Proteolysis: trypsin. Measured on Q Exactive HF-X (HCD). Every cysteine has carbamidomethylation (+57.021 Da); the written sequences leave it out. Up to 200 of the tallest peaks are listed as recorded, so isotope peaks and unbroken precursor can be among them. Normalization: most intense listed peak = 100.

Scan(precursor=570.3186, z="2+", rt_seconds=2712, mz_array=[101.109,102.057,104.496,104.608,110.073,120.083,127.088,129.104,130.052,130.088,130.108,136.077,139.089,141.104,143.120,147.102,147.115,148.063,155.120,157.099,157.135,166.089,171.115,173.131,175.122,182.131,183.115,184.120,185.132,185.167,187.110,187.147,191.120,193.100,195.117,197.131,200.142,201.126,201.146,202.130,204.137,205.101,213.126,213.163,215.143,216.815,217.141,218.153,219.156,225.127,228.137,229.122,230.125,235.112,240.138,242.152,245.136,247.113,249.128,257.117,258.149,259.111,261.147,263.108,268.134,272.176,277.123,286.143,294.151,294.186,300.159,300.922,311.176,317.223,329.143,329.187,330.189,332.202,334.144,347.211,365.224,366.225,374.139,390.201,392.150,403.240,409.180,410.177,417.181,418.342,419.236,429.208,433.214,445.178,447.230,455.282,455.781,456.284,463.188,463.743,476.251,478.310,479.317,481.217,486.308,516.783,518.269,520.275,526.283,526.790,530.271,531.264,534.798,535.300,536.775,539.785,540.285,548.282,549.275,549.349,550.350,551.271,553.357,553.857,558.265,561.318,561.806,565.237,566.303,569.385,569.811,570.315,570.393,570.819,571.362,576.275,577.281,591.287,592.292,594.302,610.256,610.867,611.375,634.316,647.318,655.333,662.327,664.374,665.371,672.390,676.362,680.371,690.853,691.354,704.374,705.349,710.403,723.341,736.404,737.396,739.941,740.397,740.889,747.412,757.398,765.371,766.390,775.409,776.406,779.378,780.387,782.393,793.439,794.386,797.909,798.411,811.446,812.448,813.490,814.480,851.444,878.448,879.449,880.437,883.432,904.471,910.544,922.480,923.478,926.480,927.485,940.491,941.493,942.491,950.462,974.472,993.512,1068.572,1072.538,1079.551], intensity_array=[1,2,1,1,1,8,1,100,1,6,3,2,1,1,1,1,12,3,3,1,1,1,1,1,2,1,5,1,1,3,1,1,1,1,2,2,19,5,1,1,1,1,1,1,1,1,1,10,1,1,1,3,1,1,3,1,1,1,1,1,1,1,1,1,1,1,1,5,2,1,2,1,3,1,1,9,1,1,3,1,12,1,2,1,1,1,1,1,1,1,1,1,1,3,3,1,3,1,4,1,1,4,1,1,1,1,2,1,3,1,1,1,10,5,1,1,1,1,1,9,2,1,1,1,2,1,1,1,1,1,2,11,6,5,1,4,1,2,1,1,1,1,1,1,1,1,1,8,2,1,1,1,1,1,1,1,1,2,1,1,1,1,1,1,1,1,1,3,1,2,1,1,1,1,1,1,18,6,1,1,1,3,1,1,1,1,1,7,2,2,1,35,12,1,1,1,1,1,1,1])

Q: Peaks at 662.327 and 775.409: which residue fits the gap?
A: The residue mass of leucine or isoleucine (L/I) is 113.084, which matches the gap of 113.082.

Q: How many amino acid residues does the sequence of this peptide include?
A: 10 residues long.

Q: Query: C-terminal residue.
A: That is lysine (K).

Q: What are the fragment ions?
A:
  101.109 immonium K
  102.057 immonium E
  120.083 immonium F
  129.104 y1-H2O
  130.088 y1-NH3
  130.108 y1-H2O 13C
  147.115 y1
  157.135 internal-AL-CO
  182.131 b2-H2O
  183.115 b2-NH3
  184.120 b2-NH3 13C
  185.132 internal-AL
  200.142 b2
  201.126 y2-NH3
  201.146 b2 13C
  202.130 y2-NH3 13C
  218.153 y2
  219.156 y2 13C
  235.112 internal-FD-CO
  240.138 internal-KE-H2O
  249.128 internal-EF-CO
  258.149 internal-KE
  259.111 internal-EF-H2O
  263.108 internal-FD
  277.123 internal-EF
  300.159 internal-DAL
  311.176 b3-H2O
  329.187 b3
  330.189 b3 13C
  332.202 internal-ALF
  334.144 internal-FDA
  347.211 y3-H2O
  365.224 y3
  366.225 y3 13C
  374.139 internal-EFD-H2O
  392.150 internal-EFD
  403.240 internal-ALFA
  447.230 internal-FDAL
  463.188 internal-EFDA
  478.310 y4
  479.317 y4 13C
  526.283 y9-NH3²⁺
  526.790 y9-NH3²⁺ 13C
  534.798 y9²⁺
  535.300 y9²⁺ 13C
  549.349 y5
  550.350 y5 13C
  561.806 prec-NH3²⁺
  570.315 prec²⁺
  570.819 prec²⁺ 13C
  591.287 b5
  592.292 b5 13C
  662.327 b6
  664.374 y6
  665.371 y6 13C
  747.412 a7
  757.398 b7-H2O
  775.409 b7
  776.406 b7 13C
  793.439 y7-H2O
  811.446 y7
  812.448 y7 13C
  904.471 b8-H2O
  922.480 b8
  923.478 b8 13C
  940.491 y8
  941.493 y8 13C
  942.491 y8 13C2
  993.512 b9

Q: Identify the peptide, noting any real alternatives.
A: {"AKEFDALFAK": "almost certain, 99%"}

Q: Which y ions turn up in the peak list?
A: y1, y2, y3, y4, y5, y6, y7, y8 and y9.